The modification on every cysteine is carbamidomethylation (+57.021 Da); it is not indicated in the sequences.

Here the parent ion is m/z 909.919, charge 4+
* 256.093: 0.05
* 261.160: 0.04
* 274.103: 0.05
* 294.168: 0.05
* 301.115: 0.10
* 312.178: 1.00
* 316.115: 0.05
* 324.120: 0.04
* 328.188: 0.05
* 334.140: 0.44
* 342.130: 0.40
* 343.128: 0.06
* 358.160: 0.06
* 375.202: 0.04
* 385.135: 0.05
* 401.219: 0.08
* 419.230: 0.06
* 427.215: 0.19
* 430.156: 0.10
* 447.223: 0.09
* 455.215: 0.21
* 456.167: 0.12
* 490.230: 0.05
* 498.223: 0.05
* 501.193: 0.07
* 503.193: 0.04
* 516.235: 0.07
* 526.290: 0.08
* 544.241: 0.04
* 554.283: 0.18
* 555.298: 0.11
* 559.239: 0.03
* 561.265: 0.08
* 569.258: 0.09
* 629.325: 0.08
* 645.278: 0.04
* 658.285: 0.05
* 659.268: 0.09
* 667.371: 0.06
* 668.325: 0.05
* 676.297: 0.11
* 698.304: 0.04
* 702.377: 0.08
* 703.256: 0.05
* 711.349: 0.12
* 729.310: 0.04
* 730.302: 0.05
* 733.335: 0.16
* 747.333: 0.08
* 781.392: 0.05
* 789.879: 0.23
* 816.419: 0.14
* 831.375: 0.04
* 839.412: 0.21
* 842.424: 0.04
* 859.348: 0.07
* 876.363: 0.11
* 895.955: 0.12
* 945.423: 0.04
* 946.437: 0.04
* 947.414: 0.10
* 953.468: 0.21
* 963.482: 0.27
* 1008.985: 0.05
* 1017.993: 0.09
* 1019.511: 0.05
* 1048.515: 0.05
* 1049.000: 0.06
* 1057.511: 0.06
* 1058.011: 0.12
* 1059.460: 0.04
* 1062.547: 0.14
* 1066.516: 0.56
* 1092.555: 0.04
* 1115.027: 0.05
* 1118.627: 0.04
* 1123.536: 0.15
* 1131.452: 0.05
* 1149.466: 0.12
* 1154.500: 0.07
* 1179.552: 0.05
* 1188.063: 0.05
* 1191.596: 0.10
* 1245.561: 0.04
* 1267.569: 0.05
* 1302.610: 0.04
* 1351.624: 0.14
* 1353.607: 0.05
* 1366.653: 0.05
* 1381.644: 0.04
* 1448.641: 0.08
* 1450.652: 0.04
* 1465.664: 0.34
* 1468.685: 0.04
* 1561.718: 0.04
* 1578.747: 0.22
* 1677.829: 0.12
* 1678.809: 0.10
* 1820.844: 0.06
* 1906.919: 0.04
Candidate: ADFINDAEASDLENPEDIVINCEVFNFKDHR - 0.99
Modified residues: only the fixed ones
Intensity explained: 78%
Backbone bonds with an ion: 25 of 30
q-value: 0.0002
Observed mass: 3635.647 Da
Order not shown by the fragments: A1-F3, S10-D11, K28-D29, H30-R31
Explained peaks:
312.178: y2
1066.516: y17^2
334.140: b3
342.130: internal-PED
1465.664: y11
963.482: y7
789.879: y12^2
1578.747: y12
455.215: internal-PEDI
839.412: y13^2
953.468: y15^2
554.283: internal-PEDIV
733.335: y11^2
1123.536: y18^2
1351.624: y10
816.419: y6
1062.547: y8
1149.466: b11
895.955: y14^2
1058.011: y17-NH3^2
711.349: y17^3
1677.829: y13
555.298: y4
876.363: b8
676.297: b6
947.414: b9
301.115: internal-NDA
430.156: internal-NDAE
1191.596: y9
1017.993: y16^2
659.268: b6-NH3
447.223: b4
702.377: y5
747.333: b7
561.265: b5
1448.641: y11-NH3
859.348: b8-NH3
667.371: internal-PEDIVI
419.230: a4
358.160: internal-DLE
1057.511: y17-H2O^2
274.103: internal-ASD
256.093: internal-ASD-H2O
490.230: internal-DFIN
1179.552: y19-NH3^2
328.188: internal-DIV
730.302: b7-NH3
1188.063: y19^2
1131.452: b11-H2O
658.285: b6-H2O
1008.985: y16-H2O^2
294.168: y2-H2O
316.115: internal-DAE
1115.027: y18-NH3^2
729.310: b7-H2O
503.193: internal-NCEV
544.241: b5-NH3
375.202: internal-FIN
1561.718: y12-NH3
324.120: internal-PED-H2O
261.160: internal-FI

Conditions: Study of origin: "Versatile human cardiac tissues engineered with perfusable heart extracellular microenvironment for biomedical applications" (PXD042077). Species of origin: Sus scrofa domesticus. The sample: material: decellularized heart extracellular matrix hydrogel. Protein digestion was performed with trypsin. MS instrument: Q Exactive HF | fragmentation: HCD.